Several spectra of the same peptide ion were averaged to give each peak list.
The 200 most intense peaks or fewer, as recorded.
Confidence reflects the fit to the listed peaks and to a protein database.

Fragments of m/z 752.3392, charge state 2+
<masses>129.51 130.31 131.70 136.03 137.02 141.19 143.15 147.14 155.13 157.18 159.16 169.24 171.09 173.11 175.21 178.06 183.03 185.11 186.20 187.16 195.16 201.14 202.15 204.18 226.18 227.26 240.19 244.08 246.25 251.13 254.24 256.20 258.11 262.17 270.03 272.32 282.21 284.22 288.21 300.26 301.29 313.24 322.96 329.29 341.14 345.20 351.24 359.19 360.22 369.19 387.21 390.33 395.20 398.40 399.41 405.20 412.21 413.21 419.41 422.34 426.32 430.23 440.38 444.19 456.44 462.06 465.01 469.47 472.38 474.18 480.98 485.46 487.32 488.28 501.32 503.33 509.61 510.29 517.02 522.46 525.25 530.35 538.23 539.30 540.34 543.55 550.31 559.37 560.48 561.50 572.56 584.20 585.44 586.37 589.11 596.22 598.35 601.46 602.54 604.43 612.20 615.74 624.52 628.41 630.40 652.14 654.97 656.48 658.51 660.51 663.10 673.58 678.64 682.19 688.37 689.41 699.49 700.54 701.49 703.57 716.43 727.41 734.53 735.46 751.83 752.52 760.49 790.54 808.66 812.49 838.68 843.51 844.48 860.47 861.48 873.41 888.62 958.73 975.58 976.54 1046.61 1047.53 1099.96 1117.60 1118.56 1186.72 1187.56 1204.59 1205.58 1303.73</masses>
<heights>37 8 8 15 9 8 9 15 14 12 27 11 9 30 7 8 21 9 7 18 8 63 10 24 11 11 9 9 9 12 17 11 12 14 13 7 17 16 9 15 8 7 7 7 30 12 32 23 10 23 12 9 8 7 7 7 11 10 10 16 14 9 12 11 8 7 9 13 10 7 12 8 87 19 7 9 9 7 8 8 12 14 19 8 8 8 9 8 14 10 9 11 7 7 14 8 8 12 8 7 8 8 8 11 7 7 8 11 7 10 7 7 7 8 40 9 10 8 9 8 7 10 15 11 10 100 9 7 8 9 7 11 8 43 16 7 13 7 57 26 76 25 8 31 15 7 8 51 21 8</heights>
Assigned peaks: 147.14 y1+ | 159.16 imm W | 173.11 a2+ | 187.16 y2-NH3+ | 201.14 b2+ | 204.18 y2+ | 272.32 a3+ | 282.21 b3-H2O+ | 300.26 b3+ | 369.19 b4-H2O+ | 387.21 b4+ | 390.33 y3+ | 487.32 y4+ | 488.28 y4+ 13C | 501.32 a6+ | 601.46 y5+ | 678.64 y14-H2O++ | 688.37 y6+ | 689.41 y6+ 13C | 860.47 y8+ | 861.48 y8+ 13C | 975.58 y9+ | 976.54 y9+ 13C | 1046.61 y10+ | 1047.53 y10+ 13C | 1117.60 y11+ | 1118.56 y11+ 13C | 1187.56 y12-NH3+ | 1204.59 y12+ | 1205.58 y12+ 13C | 1303.73 y13+
ID: EAVSAADGDSNPWGK
Estimated confidence: high, 99%
PTMs: none
Molecular formula: C63H94N18O25
Calculated monoisotopic mass: 1502.6638 Da
Matched intensity: 38%
Residues the ladder does not order: E1-A2, G8-D9

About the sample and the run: Sample from Zea mays. The experiment used HCD for fragmentation. Fragment m/z values are accurate only to about 0.5.